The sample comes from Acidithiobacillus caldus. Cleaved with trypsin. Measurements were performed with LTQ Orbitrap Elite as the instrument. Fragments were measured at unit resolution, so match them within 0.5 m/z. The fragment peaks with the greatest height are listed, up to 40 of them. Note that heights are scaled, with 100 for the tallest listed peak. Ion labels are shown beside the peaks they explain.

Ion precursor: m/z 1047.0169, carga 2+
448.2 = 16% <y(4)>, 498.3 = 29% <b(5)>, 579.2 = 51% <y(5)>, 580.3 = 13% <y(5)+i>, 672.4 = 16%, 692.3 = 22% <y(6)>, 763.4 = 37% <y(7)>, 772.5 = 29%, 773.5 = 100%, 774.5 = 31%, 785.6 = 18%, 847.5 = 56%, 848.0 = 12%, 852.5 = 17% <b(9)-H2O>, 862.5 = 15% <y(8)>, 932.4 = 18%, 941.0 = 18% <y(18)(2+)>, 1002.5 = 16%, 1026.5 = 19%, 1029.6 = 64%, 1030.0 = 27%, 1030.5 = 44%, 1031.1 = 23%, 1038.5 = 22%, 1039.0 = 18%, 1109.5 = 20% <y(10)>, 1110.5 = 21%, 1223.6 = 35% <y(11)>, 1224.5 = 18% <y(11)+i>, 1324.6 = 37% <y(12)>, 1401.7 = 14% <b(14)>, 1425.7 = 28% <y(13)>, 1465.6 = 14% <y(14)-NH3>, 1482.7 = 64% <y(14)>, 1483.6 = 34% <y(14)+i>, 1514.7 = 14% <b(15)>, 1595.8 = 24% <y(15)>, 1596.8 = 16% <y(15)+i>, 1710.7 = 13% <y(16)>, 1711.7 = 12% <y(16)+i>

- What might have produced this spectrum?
  VIGIDLGTTNSC[Carbamidomethyl]VAIMEGDK, probability 99%

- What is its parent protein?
  Chaperone protein DnaK (dnaK, A0A1E7YMD0), residues 4 to 23.

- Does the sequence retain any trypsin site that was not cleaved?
  Missed cleavages: none.

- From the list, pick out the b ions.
  b5, b14 and b15.